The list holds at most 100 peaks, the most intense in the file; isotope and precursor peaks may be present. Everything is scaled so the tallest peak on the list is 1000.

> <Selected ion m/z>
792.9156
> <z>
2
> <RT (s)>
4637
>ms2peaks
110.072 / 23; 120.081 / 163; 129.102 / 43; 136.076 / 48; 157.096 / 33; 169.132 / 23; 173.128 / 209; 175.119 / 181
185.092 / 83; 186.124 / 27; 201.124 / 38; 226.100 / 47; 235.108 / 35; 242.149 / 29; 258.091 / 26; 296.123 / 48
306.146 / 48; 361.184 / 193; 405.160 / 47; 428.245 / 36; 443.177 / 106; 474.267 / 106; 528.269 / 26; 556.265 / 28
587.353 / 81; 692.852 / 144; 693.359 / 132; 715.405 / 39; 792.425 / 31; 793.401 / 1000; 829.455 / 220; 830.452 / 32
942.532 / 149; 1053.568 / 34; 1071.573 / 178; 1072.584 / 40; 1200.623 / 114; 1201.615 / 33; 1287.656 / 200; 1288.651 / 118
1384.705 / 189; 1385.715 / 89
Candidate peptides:
* SLPSEELNQIIGER: confident, 99%
PTMs: none
Elemental formula: C67H113N19O25
Bonds covered: 11 of 13
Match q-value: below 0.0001
Organism: Solanum lycopersicum
Fragment assignments: 157.096 -> PS-28 internal | 173.128 -> a2 | 175.119 -> y1 | 185.092 -> PS internal | 201.124 -> b2 | 242.149 -> QI internal | 361.184 -> y3 | 443.177 -> PSEE internal | 474.267 -> y4 | 556.265 -> PSEEL internal | 587.353 -> y5 | 692.852 -> y12(2+) | 693.359 -> y12(2+) 13C | 715.405 -> y6 | 829.455 -> y7 | 830.452 -> y7 13C | 942.532 -> y8 | 1053.568 -> y9-18 | 1071.573 -> y9 | 1072.584 -> y9 13C | 1200.623 -> y10 | 1287.656 -> y11 | 1288.651 -> y11 13C | 1384.705 -> y12 | 1385.715 -> y12 13C

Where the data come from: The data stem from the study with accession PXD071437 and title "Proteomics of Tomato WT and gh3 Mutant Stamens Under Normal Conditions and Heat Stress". In terms of species, the sample is from Solanum lycopersicum. Stamens ground, lysed in SDT buffer, FASP tryptic digestion, nano-UPLC coupled to Q Exactive Plus orbitrap mass spectrometer. Recorded for this sample: strain: Micro-Tom; material: stamens from 10 mm floral buds. The peptides come from proteins digested with trypsin.